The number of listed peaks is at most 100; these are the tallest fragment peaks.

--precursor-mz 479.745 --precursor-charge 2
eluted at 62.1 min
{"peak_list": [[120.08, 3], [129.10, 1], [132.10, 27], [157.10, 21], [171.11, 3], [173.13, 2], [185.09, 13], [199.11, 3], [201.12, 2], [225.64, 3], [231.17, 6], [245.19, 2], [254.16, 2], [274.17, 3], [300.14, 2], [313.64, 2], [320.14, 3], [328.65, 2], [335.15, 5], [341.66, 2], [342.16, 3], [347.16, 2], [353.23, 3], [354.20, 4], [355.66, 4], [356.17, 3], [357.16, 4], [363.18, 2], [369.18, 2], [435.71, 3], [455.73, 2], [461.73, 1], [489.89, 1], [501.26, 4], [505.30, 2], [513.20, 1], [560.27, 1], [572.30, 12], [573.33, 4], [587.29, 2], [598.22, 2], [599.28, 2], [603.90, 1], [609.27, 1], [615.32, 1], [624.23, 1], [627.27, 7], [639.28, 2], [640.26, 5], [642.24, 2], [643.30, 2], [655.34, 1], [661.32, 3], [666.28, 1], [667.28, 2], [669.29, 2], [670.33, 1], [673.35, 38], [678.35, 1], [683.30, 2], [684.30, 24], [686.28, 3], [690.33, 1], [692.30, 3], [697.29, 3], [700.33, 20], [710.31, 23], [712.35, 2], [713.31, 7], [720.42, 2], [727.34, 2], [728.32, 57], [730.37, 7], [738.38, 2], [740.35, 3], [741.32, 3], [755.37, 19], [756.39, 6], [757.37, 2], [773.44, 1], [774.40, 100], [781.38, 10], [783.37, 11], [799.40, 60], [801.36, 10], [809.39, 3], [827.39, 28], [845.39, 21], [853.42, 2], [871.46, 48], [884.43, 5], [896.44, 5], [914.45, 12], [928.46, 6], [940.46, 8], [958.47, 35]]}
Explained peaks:
y1: 132.10
y5: 501.26
y6: 572.30
y7: 673.35
y8: 774.40
y9: 871.46
b2: 185.09
b9: 827.39
y7-H2O: 655.34
y8-H2O: 756.39
y8-NH3: 757.37
b4-H2O: 369.18
a2: 157.10
a9: 799.40
Call: SPTTAASPNL
Match probability: 85%
PTMs: none | Calculated monoisotopic mass: 957.4767 Da | Share of listed intensity explained: 46% | Cleavages seen: 6 of 9 | Protein match: Homeobox protein DLX-4 (DLX4, Q92988) | Protein positions: 36-45 | Organism: Homo sapiens | Order not shown by the fragments: A6-N9

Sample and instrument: Taxon: Homo sapiens. Sample conditions: strain: C1R.B*07:02; material: B-lymphoblastoid cells; genotype: transfected with HLA-B*07:02; treatment: uninfected; extract: HLA class I peptides immunopurified with W6/32 antibody; fraction: pool 3. Data were acquired on peptides that had not been treated with a protease. Measured on Q Exactive.